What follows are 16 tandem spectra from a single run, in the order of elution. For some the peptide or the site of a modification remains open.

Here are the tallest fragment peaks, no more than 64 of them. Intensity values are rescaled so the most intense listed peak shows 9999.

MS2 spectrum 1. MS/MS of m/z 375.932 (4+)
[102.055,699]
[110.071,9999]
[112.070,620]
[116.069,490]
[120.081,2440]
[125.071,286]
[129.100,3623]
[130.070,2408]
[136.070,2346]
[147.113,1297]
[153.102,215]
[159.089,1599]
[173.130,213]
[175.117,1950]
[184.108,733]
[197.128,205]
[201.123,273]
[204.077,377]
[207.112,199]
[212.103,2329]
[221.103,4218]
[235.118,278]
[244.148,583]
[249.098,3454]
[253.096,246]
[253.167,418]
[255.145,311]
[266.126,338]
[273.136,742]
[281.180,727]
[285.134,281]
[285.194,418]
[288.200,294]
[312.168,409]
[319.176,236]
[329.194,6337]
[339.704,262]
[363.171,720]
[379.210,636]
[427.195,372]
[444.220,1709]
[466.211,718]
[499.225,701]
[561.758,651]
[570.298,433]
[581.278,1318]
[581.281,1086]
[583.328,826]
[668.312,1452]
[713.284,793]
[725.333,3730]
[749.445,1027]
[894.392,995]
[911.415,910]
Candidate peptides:
* LQHPNWGSHN[+0.9840]GPR	confident, 99%
Cleavages seen: 8 of 12; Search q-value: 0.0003; Residues whose order the peaks leave open: L1-H3, P4-N5, G11-P12
Peak labels: 110.071: immonium H, 159.089: immonium W, 175.117: y1, 184.108: int. PN-CO, 212.103: int. PN, 235.118: int. HP, 253.096: int. HN[+0.9840], 255.145: y2-NH3, 266.126: int. QH, 312.168: y3-NH3, 329.194: y3, 363.171: y7++, 379.210: b3, 427.195: y4-NH3, 444.220: y4, 561.758: y10++, 581.278: y5, 668.312: y6, 725.333: y7, 894.392: y8-NH3, 911.415: y8

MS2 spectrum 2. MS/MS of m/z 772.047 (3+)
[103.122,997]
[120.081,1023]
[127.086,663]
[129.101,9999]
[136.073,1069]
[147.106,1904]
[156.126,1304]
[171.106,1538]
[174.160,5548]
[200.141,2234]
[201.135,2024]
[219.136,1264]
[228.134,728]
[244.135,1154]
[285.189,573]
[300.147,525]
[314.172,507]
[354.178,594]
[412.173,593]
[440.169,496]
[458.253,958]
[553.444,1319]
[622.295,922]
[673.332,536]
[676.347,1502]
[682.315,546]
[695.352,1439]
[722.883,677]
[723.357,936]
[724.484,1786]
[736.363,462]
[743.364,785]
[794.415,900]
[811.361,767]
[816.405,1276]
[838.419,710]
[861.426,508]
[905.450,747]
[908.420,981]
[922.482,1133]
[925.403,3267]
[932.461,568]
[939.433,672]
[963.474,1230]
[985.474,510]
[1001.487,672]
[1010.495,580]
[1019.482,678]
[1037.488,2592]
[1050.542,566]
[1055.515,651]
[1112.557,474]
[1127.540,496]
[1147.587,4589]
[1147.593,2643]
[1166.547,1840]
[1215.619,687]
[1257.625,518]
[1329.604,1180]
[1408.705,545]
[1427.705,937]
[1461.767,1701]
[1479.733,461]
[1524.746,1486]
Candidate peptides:
* NIQEHTSDLQPQQVHTFYK picked at isotope +1	probable, 90%
Cleavages seen: 8 of 18; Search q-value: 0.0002; Residues whose order the peaks leave open: N1-I2, Q3-H5, T6-D8, L9-Q10, H15-K19
Peak labels: 120.081: immonium F, 129.101: y1-H2O, 136.073: immonium Y, 200.141: a2, 228.134: b2, 354.178: int. QPQ, 622.295: b5, 695.352: y5, 794.415: y6, 905.450: y7-NH3, 922.482: y7, 925.403: b8, 1050.542: y8, 1147.587: y9, 1166.547: b10, 1257.625: y10-H2O

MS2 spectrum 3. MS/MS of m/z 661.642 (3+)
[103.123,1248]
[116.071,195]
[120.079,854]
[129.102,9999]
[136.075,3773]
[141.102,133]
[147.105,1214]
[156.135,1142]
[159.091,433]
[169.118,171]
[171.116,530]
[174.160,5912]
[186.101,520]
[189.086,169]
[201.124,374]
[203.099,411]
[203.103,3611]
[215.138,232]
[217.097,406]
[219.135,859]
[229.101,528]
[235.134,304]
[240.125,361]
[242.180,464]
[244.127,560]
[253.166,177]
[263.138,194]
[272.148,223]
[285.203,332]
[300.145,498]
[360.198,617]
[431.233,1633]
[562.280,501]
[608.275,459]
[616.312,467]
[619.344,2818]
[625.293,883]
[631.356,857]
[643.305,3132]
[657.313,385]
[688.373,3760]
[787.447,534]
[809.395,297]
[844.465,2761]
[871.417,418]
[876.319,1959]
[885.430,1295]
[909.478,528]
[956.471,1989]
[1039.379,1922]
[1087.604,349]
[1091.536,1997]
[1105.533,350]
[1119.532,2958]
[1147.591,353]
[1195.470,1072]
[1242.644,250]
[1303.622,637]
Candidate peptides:
* KDDDDASEYVGVGSIAAGGR picked at isotope +1	probable, 90%
Cleavages seen: 9 of 19; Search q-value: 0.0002; Residues whose order the peaks leave open: K1-D2, D3-E8, S14-I15, A17-R20
Peak labels: 136.075: immonium Y, 244.127: b2, 360.198: y4, 431.233: y5, 631.356: y7, 688.373: y8, 787.447: y9, 844.465: y10, 876.319: b8, 1039.379: b9, 1195.470: b11

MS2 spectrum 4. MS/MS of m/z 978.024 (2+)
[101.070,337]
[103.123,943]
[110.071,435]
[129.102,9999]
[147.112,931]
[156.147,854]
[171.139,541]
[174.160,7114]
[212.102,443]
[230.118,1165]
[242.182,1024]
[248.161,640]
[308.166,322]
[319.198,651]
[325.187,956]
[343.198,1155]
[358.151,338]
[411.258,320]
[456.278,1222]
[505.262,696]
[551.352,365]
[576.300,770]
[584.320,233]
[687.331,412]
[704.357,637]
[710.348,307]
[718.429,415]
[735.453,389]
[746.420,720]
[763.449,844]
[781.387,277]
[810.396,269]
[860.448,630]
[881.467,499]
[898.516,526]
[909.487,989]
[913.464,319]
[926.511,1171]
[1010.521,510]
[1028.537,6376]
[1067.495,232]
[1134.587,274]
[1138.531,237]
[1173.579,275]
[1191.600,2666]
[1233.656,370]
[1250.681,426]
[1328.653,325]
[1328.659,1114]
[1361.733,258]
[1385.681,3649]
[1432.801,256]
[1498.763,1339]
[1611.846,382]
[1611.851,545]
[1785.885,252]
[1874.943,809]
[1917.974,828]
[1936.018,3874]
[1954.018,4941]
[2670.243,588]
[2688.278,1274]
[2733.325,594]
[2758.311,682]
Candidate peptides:
* QTILIGHYPAGVQAGEATK picked at isotope +1	confident, 99%
Cleavages seen: 13 of 18; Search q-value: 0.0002; Residues whose order the peaks leave open: Q1-I3, P9-A10, G11-V12, G15-E16
Peak labels: 101.070: a1, 110.071: immonium H, 129.102: y1-H2O, 147.112: y1, 212.102: b2-H2O, 248.161: y2, 319.198: y3, 325.187: b3-H2O, 343.198: b3, 358.151: int. GHY, 456.278: b4, 505.262: y5, 551.352: b5-H2O, 576.300: y6, 687.331: y7-NH3, 704.357: y7, 735.453: a7, 746.420: b7-NH3, 763.449: b7, 860.448: y9, 898.516: a8, 909.487: b8-NH3, 926.511: b8, 1010.521: y11-H2O, 1028.537: y11, 1134.587: b11-NH3, 1173.579: y12-H2O, 1191.600: y12, 1233.656: b12-NH3, 1250.681: b12, 1328.659: y13, 1361.733: b13-NH3, 1385.681: y14, 1498.763: y15, 1611.851: y16

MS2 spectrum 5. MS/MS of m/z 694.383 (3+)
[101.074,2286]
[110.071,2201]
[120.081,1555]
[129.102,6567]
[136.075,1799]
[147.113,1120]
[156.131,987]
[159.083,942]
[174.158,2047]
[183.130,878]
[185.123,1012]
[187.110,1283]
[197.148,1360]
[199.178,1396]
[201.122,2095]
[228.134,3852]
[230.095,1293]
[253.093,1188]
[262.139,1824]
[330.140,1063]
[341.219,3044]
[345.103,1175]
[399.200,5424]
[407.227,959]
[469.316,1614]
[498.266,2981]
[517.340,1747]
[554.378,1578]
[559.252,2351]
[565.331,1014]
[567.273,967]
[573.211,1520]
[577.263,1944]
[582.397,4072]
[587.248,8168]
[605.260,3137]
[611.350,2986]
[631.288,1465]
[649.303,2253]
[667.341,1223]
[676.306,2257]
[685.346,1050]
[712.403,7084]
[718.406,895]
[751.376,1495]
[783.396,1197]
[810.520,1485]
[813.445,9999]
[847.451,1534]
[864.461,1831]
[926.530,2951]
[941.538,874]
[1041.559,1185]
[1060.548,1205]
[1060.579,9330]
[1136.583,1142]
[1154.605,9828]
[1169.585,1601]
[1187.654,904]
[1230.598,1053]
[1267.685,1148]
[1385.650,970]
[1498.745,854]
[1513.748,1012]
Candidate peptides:
* KLNLILDDGGDLTTLVHDK picked at isotope +1	confident, 99%
Cleavages seen: 13 of 18; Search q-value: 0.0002; Residues whose order the peaks leave open: K1-L4, D8-G10
Peak labels: 110.071: immonium H, 129.102: y1-H2O, 147.113: y1, 228.134: int. LN, 253.093: int. HD, 262.139: y2, 341.219: int. LNL, 345.103: int. DDGG, 399.200: y3, 407.227: y7++, 469.316: b4, 498.266: y4, 582.397: b5, 611.350: y5, 712.403: y6, 810.520: b7, 813.445: y7, 926.530: y8, 1041.559: y9, 1136.583: b11-H2O, 1154.605: b11, 1267.685: b12, 1385.650: y13, 1498.745: y14

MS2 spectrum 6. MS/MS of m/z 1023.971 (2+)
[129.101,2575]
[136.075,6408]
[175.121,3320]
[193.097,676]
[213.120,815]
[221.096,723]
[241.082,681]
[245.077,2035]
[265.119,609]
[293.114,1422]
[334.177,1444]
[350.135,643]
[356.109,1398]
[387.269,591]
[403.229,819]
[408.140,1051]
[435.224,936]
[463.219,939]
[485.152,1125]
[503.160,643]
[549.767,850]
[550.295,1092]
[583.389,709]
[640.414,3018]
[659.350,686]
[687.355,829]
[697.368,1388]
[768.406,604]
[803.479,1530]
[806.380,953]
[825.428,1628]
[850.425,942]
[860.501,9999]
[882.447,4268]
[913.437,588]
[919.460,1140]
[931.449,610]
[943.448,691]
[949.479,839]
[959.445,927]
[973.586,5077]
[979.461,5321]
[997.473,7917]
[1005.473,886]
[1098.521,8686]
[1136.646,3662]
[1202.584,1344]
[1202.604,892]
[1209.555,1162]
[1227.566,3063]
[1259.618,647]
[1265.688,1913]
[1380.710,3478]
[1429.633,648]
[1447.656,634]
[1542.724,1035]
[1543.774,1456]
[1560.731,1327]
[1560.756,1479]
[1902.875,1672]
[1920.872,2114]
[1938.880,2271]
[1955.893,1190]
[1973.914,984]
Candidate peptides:
* EEDEYDEYIGYGPVLVR picked at isotope +1	confident, 99%
Cleavages seen: 11 of 16; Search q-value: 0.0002; Residues whose order the peaks leave open: E1-E4, P13-V14, L15-V16
Peak labels: 136.075: immonium Y, 175.121: y1, 241.082: b2-H2O, 334.177: int. YIG, 356.109: b3-H2O, 387.269: y3, 408.140: int. DEY, 463.219: int. EYIG, 485.152: b4-H2O, 503.160: b4, 583.389: y5, 640.414: y6, 803.479: y7, 860.501: y8, 973.586: y9, 1136.646: y10, 1265.688: y11, 1380.710: y12, 1543.774: y13

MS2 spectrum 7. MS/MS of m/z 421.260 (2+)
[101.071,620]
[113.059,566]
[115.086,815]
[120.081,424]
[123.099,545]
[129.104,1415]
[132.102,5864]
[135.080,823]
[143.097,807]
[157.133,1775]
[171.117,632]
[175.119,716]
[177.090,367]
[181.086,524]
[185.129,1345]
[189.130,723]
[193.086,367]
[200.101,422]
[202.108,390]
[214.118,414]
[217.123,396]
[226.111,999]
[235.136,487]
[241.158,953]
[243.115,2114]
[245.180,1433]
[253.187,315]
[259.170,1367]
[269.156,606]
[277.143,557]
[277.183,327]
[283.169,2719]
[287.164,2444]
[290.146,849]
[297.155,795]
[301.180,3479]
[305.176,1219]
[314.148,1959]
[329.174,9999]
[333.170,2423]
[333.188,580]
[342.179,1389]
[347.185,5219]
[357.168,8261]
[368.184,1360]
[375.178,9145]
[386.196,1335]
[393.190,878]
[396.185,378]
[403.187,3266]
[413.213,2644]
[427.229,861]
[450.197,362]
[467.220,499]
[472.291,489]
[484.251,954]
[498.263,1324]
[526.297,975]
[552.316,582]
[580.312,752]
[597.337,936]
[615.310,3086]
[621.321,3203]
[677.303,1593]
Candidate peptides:
* VNQAIALL	likely, 80%
Peak labels: 101.071: immonium Q, 132.102: y1, 214.118: b2, 342.179: b3, 396.185: b4-NH3, 413.213: b4, 526.297: b5, 580.312: b6-NH3, 597.337: b6

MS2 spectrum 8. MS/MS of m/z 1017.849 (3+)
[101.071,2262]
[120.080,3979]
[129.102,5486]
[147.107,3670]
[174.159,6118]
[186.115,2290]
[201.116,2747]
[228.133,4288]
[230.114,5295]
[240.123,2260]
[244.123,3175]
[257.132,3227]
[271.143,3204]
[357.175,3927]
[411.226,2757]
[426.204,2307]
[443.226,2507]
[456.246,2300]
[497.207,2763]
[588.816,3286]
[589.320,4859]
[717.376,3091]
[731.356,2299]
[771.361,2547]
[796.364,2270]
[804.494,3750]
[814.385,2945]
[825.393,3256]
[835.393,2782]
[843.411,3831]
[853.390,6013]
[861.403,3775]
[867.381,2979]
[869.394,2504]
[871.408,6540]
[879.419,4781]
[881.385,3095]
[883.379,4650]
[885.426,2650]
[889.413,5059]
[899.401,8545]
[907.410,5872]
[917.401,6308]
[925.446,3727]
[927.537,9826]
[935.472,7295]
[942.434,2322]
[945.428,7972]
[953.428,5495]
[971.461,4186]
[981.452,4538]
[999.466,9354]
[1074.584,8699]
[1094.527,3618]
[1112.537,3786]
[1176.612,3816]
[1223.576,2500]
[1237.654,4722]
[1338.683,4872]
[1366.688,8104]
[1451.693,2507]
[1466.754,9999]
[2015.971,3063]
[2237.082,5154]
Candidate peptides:
* QTNVQGGEAGGITQQIGATYFPIEAIEQK picked at isotope +3	probable, 90%
Cleavages seen: 11 of 28; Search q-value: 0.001; Residues whose order the peaks leave open: Q1-T2, N3-V4, Q5-E8, A9-G10, T13-I16, G17-A18, F21-I23, E24-K29
Peak labels: 101.071: a1, 120.080: immonium F, 129.102: y1-H2O, 228.133: int. GGI, 230.114: b2, 411.226: int. PIEA, 426.204: b4-NH3, 443.226: b4, 717.376: y6, 796.364: b8-H2O, 814.385: b8, 867.381: b9-H2O, 942.434: b10, 971.461: a11, 981.452: b11-H2O, 999.466: b11, 1074.584: y9, 1094.527: b12-H2O, 1112.537: b12, 1237.654: y10, 1338.683: y11, 1451.693: b15-H2O, 1466.754: y13

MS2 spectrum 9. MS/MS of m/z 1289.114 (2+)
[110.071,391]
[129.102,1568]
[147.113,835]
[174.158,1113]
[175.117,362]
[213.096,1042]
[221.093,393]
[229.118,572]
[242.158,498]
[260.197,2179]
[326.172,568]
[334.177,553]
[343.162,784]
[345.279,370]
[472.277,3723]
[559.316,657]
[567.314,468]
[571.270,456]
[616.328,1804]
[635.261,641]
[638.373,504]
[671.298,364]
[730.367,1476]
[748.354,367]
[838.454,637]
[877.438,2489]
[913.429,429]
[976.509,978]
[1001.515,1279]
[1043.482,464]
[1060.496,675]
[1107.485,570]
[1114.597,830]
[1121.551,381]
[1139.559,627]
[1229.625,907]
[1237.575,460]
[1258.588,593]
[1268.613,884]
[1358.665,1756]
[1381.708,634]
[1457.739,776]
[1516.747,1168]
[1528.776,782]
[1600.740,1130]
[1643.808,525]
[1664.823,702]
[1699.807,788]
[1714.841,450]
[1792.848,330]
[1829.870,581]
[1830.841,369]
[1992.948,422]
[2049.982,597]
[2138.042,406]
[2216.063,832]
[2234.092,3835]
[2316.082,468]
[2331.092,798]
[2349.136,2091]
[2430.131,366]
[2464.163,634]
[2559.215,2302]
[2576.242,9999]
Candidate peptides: no peptide assigned

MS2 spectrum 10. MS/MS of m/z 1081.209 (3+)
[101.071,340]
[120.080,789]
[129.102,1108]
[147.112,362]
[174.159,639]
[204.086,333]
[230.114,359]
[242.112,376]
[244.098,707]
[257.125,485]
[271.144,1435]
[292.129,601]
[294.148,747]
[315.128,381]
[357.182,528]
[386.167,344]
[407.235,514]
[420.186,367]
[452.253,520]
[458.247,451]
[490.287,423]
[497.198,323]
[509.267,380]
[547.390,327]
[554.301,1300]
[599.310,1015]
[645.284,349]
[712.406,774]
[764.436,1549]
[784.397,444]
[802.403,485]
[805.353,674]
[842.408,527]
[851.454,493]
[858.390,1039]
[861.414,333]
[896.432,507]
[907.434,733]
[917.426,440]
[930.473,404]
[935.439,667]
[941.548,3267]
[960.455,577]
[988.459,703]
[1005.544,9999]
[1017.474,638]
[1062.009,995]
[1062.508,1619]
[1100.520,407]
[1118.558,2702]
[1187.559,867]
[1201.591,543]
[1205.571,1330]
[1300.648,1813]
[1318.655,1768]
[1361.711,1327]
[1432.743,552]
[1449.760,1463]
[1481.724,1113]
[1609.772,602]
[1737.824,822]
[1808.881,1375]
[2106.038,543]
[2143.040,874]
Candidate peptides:
* KVENEEEFLSLYQQAANEIPGSPIFIM[+15.9949]K picked at isotope +1	confident, 99%
Cleavages seen: 17 of 27; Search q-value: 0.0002; Residues whose order the peaks leave open: K1-E7, F8-L9, N17-E18, P20-G21, P23-I24
Peak labels: 101.071: immonium Q, 120.080: immonium F, 129.102: y1-H2O, 147.112: y1, 242.112: int. PGS, 257.125: int. QQ, 292.129: int. YQ, 294.148: y2, 315.128: int. ANE, 386.167: int. AANE, 407.235: y3, 420.186: int. YQQ, 452.253: int. PGSPI, 554.301: y4, 764.436: y6, 851.454: y7, 858.390: b7, 896.432: b15-NH3++, 941.548: y9-CH4SO, 988.459: b17-H2O++, 1005.544: y9, 1062.009: b18++, 1062.508: b18++ isotope, 1100.520: b9-H2O, 1118.558: b9, 1187.559: b10-H2O, 1205.571: b10, 1300.648: b11-H2O, 1318.655: b11, 1361.711: y12, 1432.743: y13, 1481.724: b12, 1609.772: b13, 1737.824: b14, 1808.881: b15, 2106.038: y19-NH3

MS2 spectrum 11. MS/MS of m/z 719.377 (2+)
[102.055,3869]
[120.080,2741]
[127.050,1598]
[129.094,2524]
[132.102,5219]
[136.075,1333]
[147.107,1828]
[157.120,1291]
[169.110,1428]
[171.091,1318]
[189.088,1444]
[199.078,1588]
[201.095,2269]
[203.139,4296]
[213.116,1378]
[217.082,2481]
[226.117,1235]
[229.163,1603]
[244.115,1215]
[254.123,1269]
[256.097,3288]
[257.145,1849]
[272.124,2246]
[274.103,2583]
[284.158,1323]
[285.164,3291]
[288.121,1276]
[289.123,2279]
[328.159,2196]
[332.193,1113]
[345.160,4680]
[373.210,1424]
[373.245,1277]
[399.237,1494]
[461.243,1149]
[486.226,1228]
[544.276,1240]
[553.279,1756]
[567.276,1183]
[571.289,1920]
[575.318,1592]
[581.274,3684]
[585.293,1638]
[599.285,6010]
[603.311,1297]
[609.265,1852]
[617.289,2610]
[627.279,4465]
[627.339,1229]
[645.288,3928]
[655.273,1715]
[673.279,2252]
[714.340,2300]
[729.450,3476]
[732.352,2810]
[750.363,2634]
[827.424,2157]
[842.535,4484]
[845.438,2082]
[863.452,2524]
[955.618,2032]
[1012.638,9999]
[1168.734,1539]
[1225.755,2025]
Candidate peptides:
* TSTIEAFLVGSEAL	probable, 85%
Cleavages seen: 5 of 13; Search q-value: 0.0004; Peptide ends: one end was not made by the enzyme; Residues whose order the peaks leave open: T1-S2, T3-F7, V9-E12
Peak labels: 102.055: immonium E, 120.080: immonium F, 132.102: y1, 189.088: b2, 203.139: y2, 272.124: b3-H2O, 585.293: b6-H2O, 732.352: b7-H2O, 750.363: b7, 845.438: b8-H2O, 863.452: b8

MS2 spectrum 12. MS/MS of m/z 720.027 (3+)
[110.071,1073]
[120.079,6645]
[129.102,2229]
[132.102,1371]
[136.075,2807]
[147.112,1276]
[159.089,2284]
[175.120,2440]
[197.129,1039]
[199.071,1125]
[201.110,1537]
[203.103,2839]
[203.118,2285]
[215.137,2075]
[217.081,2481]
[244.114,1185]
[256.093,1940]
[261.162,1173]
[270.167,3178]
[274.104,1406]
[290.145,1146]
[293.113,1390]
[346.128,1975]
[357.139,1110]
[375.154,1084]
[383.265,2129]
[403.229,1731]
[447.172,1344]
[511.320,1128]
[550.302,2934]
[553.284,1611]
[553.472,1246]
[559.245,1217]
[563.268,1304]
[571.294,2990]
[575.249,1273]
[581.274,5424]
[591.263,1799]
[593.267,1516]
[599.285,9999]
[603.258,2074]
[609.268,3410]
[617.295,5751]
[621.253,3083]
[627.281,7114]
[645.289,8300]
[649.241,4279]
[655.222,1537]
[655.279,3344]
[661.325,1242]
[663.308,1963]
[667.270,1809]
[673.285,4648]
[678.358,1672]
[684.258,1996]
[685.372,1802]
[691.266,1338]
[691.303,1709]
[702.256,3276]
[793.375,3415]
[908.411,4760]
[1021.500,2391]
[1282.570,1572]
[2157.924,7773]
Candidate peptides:
* LGVLIYEMSELDDQFIDR picked at isotope +2	confident, 99%
Cleavages seen: 9 of 17; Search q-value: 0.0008; Residues whose order the peaks leave open: L1-L4, I5-E10
Peak labels: 120.079: immonium F, 136.075: immonium Y, 175.120: y1, 290.145: y2, 383.265: b4, 403.229: y3, 550.302: y4, 661.325: y5-NH3, 678.358: y5, 793.375: y6, 908.411: y7, 1021.500: y8

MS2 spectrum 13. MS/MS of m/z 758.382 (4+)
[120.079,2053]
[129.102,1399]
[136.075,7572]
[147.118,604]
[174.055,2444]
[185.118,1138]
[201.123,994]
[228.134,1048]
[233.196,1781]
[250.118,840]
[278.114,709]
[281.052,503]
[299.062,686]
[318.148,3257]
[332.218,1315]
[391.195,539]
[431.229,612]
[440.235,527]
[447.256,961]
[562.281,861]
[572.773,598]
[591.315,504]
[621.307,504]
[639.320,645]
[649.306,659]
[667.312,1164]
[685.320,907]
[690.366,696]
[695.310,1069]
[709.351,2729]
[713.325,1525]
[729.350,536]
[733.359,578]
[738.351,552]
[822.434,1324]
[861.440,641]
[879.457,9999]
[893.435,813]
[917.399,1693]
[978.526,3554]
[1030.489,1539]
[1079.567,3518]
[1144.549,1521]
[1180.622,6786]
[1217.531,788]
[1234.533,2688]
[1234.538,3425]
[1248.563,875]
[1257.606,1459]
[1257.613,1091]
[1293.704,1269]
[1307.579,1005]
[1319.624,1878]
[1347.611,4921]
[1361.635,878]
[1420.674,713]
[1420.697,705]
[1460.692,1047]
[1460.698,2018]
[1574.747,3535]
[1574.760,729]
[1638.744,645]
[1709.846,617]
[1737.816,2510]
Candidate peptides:
* VW[+31.9898]LSFTHDTDILNYLTTVGLFDDGKK	probable, 90%
Cleavages seen: 15 of 25; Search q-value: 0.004; Residues whose order the peaks leave open: V1-W2, S4-D10, D23-K26
Peak labels: 120.079: immonium F, 129.102: y1-H2O, 136.075: immonium Y, 201.123: int. LS, 228.134: int. LN, 250.118: int. NY-CO, 278.114: int. NY, 318.148: b2, 391.195: int. LNY, 431.229: b3, 440.235: y8++, 447.256: y4, 562.281: y5, 709.351: y6, 822.434: y7, 861.440: y8-H2O, 879.457: y8, 978.526: y9, 1079.567: y10, 1180.622: y11, 1234.538: b10, 1293.704: y12, 1319.624: a11, 1347.611: b11, 1460.698: b12, 1574.747: b13, 1737.816: b14

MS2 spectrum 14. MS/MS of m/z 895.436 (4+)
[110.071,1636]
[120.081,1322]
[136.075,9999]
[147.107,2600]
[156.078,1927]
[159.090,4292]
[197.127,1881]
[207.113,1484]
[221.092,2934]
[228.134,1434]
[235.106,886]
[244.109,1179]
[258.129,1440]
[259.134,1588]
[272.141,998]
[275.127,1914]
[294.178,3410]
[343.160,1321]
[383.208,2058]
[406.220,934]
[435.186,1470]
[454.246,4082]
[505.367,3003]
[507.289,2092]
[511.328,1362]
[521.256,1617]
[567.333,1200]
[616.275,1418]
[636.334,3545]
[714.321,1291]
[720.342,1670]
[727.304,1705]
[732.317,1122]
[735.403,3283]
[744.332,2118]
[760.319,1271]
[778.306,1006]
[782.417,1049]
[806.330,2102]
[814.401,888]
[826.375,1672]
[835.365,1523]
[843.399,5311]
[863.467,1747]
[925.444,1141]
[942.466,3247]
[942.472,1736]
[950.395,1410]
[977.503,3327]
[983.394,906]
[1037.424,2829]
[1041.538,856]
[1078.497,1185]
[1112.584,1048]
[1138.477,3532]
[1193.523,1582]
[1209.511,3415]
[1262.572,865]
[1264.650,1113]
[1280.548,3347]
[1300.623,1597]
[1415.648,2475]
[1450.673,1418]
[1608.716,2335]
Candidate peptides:
* VQDWTNVVVAYEPVWAIGTGLAATSDDAQDIHH	confident, 99%
Cleavages seen: 18 of 32; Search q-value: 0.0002; Peptide ends: one end was not made by the enzyme; Residues whose order the peaks leave open: V1-Q2, W4-N6, Y11-I17, G18-T19, G20-L21, A28-D30, I31-H32
Peak labels: 110.071: immonium H, 136.075: y3+++, 156.078: y1, 159.090: immonium W, 197.127: int. PV, 207.113: int. AY-CO, 228.134: b2, 235.106: int. AY, 275.127: y2-H2O, 343.160: b3, 383.208: int. PVW, 406.220: y3, 454.246: int. PVWA, 720.342: y6, 727.304: b6-NH3, 744.332: b6, 826.375: b7-NH3, 835.365: y7, 843.399: b7, 925.444: b8-NH3, 942.466: b8, 950.395: y8, 1037.424: y9, 1041.538: b9, 1112.584: b10, 1138.477: y10, 1209.511: y11, 1280.548: y12, 1450.673: y14, 1608.716: y16

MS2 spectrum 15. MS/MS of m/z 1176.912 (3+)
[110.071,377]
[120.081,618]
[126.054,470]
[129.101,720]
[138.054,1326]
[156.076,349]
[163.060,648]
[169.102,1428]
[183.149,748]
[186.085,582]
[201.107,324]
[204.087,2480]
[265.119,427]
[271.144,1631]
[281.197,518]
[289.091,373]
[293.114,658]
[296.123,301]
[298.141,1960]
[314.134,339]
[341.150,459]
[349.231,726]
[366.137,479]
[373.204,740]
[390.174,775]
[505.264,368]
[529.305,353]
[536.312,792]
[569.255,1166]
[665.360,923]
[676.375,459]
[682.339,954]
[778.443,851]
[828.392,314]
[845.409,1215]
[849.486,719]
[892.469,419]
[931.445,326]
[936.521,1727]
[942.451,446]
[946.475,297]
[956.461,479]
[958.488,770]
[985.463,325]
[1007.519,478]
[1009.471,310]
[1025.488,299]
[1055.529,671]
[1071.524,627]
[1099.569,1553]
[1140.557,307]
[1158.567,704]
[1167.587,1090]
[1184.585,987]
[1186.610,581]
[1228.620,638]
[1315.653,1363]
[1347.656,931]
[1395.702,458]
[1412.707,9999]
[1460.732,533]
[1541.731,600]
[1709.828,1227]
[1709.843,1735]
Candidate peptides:
* EYPIPENIDIYLLDEPAEPSEYSALEYVVR picked at isotope +2	confident, 98%
Cleavages seen: 16 of 29; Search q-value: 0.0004; Residues whose order the peaks leave open: E1-Y2, P3-I8, D9-I10, L13-E15, P16-A17, Y27-R30
Peak labels: 265.119: a2, 293.114: b2, 296.123: int. EPS-H2O, 298.141: int. EPA, 314.134: int. EPS, 505.264: int. IDIY, 536.312: y4, 569.255: int. PENID, 665.360: y5, 682.339: int. PENIDI, 778.443: y6, 849.486: y7, 936.521: y8, 956.461: b8, 1025.488: y18-NH3++, 1099.569: y9, 1184.585: b10, 1228.620: y10, 1315.653: y11, 1347.656: b11, 1395.702: y12-NH3, 1412.707: y12, 1460.732: b12, 1541.731: y13, 1709.843: y15

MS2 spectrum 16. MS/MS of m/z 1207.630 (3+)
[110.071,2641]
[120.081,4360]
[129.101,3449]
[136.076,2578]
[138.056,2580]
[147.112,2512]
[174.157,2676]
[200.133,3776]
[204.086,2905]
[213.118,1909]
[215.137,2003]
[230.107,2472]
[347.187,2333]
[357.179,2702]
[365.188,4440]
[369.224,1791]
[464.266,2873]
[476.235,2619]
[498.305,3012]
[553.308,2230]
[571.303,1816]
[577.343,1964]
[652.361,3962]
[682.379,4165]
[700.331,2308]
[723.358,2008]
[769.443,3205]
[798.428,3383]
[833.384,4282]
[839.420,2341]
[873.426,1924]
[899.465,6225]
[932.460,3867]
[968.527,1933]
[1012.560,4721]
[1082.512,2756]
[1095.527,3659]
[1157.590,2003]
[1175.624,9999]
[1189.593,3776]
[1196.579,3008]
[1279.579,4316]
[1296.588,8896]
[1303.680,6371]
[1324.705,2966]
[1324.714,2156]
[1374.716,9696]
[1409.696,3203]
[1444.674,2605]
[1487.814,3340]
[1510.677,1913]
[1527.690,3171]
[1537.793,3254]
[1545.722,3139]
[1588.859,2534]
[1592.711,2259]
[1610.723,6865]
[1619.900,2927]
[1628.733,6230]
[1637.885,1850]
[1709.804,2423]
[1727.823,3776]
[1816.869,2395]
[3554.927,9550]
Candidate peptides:
* NIEITVVKPDSKIVTLTTEEISNYVDEIEAEK picked at isotope +1	probable, 90%
Cleavages seen: 11 of 31; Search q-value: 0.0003; Residues whose order the peaks leave open: N1-E3, I4-T5, K8-E20, S22-N23, D26-I28, A30-E31
Peak labels: 129.101: y1-H2O, 136.076: immonium Y, 147.112: y1, 230.107: y4-NH3++, 347.187: y3, 357.179: b3, 476.235: y4, 553.308: b5-H2O, 571.303: b5, 652.361: b6-H2O, 769.443: b7, 833.384: y7, 932.460: y8, 1095.527: y9, 1279.579: y11-NH3, 1296.588: y11, 1409.696: y12

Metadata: The proteins underwent trypsin digestion.